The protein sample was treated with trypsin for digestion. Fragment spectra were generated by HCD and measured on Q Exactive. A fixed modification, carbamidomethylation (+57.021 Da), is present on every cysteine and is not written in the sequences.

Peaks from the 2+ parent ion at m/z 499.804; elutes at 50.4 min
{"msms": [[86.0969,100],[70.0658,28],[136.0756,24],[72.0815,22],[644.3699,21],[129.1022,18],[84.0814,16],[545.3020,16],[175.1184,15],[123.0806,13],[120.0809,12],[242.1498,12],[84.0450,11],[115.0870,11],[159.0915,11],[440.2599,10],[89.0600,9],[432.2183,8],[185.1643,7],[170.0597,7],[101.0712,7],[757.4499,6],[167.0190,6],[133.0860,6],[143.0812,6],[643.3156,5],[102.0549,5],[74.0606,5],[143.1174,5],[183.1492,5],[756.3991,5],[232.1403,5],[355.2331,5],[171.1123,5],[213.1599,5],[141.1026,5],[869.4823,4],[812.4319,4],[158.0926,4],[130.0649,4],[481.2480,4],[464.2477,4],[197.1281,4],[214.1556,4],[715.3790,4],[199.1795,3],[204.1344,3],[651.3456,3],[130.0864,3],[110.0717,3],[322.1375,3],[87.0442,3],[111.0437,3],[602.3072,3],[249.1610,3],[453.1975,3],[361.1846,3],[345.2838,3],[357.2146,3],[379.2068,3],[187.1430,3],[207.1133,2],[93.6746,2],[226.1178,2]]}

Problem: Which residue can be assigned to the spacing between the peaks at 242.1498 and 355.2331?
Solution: The step is 113.0833; leucine or isoleucine (L/I) has residue mass 113.0841 and matches it.

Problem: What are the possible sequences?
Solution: AGIIVLAEGR - confident

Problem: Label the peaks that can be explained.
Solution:
imm V: 72.08
imm E-H2O: 84.05
imm L/I: 86.10
a2: 101.07
imm E: 102.05
internal GI-CO: 143.12
y1-NH3: 158.09
internal GI: 171.11
y1: 175.12
internal IV-CO: 185.16
internal IV: 213.16
a3: 214.16
y2: 232.14
b3: 242.15
b4: 355.23
y3: 361.18
y4: 432.22
y5: 545.30
y6: 644.37
y7: 757.45

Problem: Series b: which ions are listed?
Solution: b3 and b4.

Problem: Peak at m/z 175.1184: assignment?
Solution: m/z 175.1184, ion y1, the last residue (R), charge 1+.